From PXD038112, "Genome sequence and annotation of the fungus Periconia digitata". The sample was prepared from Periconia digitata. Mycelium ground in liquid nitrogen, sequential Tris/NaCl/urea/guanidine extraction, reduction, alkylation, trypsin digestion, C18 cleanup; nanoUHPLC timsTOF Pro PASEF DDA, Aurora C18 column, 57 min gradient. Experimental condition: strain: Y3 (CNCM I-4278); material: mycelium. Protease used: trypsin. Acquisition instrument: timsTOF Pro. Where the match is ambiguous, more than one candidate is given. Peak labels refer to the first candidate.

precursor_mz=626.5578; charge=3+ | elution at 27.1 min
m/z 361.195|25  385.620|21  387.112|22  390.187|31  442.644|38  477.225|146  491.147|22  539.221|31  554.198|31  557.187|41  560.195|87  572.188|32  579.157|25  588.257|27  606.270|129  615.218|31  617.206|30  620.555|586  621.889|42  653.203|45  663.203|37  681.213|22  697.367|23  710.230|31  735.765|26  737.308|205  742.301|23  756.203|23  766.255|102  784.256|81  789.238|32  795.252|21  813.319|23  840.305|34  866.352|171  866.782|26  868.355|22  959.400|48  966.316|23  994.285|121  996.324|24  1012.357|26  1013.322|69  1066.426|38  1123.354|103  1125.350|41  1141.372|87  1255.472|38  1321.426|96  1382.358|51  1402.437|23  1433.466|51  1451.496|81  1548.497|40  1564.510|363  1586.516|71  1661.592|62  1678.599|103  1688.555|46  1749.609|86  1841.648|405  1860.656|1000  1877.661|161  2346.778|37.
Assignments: 477.225 (y4) | 606.270 (y5 +E) | 737.308 (y6 +M) | 866.352 (y7 +E) | 1066.426 (y9 +AE) | 1564.510 (y13) | 681.213 (b6) | 1141.372 (b10) | 588.257 (y5-18) | 1433.466 (y12-17) | 663.203 (b6-18) | 1123.354 (b10-18) | 653.203 (a6) | 620.555 (p-18^3+) | 1877.661 (p)
Leading candidate: EALNEAMAEEMESNEK with an iron(III) ion in place of three protons (+52.911 Da) (unlocalised), toss-up